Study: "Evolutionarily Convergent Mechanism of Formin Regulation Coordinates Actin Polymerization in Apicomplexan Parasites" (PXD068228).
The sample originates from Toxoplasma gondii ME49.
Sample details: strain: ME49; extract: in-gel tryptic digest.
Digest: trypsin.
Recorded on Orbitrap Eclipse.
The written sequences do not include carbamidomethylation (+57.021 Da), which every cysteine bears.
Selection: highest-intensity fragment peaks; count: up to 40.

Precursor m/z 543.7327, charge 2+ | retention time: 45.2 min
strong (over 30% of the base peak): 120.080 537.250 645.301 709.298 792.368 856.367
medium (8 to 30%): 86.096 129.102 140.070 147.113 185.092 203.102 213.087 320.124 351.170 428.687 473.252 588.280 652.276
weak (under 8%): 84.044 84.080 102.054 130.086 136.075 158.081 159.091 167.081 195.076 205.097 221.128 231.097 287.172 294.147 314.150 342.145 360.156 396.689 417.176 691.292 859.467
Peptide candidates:
1) ETFGDWGM[+15.9949]K [near certain, 99%]
Molecular formula: C48H67N11O16S
Precursor mass error: +1.9 ppm
Intensity explained: 84%
Peak annotations: 147.113 = y1, 294.147 = y2, 351.170 = y3, 537.250 = y4, 652.276 = y5, 709.298 = y6, 856.367 = y7, 428.687 = y7^2+, 231.097 = b2, 129.102 = y1-H2O, 130.086 = y1-NH3, 287.172 = y3-CH4SO, 473.252 = y4-CH4SO, 588.280 = y5-CH4SO, 645.301 = y6-CH4SO, 691.292 = y6-H2O, 792.368 = y7-CH4SO, 396.689 = y7-CH4SO^2+, 213.087 = b2-H2O, 360.156 = b3-H2O, 417.176 = b4-H2O, 102.054 = a1, 203.102 = a2, 205.097 = internal-FG, 320.124 = internal-FGD, 84.044 = immonium E-H2O, 84.080 = immonium K-NH3, 120.080 = immonium F, 159.091 = immonium W